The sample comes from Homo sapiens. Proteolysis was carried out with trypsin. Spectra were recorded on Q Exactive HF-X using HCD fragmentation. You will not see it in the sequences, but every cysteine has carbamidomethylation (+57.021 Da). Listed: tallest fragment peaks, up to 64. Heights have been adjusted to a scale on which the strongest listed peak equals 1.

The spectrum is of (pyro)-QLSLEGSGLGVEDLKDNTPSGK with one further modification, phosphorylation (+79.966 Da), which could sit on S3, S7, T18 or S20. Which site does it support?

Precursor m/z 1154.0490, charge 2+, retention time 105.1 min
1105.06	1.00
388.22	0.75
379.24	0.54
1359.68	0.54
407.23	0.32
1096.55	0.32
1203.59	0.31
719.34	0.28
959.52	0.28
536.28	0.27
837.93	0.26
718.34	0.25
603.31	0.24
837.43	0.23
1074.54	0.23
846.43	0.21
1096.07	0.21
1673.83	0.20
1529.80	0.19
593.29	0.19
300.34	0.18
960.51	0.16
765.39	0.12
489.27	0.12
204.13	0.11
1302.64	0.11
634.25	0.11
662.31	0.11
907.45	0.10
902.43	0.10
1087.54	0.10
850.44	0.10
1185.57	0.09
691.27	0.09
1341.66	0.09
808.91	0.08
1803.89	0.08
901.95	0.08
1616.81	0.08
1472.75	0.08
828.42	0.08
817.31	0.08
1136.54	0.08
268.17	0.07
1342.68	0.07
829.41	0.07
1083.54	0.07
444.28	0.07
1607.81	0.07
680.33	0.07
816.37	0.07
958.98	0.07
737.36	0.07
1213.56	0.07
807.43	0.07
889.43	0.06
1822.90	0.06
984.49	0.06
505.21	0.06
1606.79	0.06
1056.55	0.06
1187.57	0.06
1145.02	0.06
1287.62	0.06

The modified site is S3, giving (pyro)-QLS(ph)LEGSGLGVEDLKDNTPSGK. With the modification on S3 there is a fit to b5 at 634.25, y17 2+ at 837.43 and y17 at 1673.83; with it on S7 there is not. Supporting ion data: y9 at 959.52, y11 at 1203.59 and y13 at 1359.68. Fit: S3, not T18. The observation of y4 at 388.22, y11 at 1203.59 and y13 at 1359.68 is consistent with S3 and inconsistent with S20.

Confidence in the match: 99%
Labelled peaks: 204.13 (y2 +GK), 388.22 (y4 +PS), 489.27 (y5 +T), 603.31 (y6 +N), 718.34 (y7 +D), 846.43 (y8 +K), 959.52 (y9 +L), 1074.54 (y10 +D), 1203.59 (y11 +E), 1302.64 (y12 +V), 1359.68 (y13 +G), 680.33 (y13 2+), 1472.75 (y14 +L), 1529.80 (y15 +G), 765.39 (y15 2+), 1616.81 (y16 +S), 808.91 (y16 2+), 1673.83 (y17 +G), 837.43 (y17 2+), 901.95 (y18 2+ +E), 505.21 (b4), 634.25 (b5 +E), 691.27 (b6 +G), 828.42 (y8-H2O), 829.41 (y8-NH3), 1056.55 (y10-H2O), 1185.57 (y11-H2O), 1341.66 (y13-H2O), 407.23 (b4-H3PO4), 536.28 (b5-H3PO4), 593.29 (b6-H3PO4), 817.31 (b8-H2O), 850.44 (b9-H3PO4), 907.45 (b10-H3PO4), 1606.79 (b16-H3PO4), 1105.06 (p-H3PO4 2+), 1145.02 (p-H2O 2+), 837.93 (y17 2+ isotope)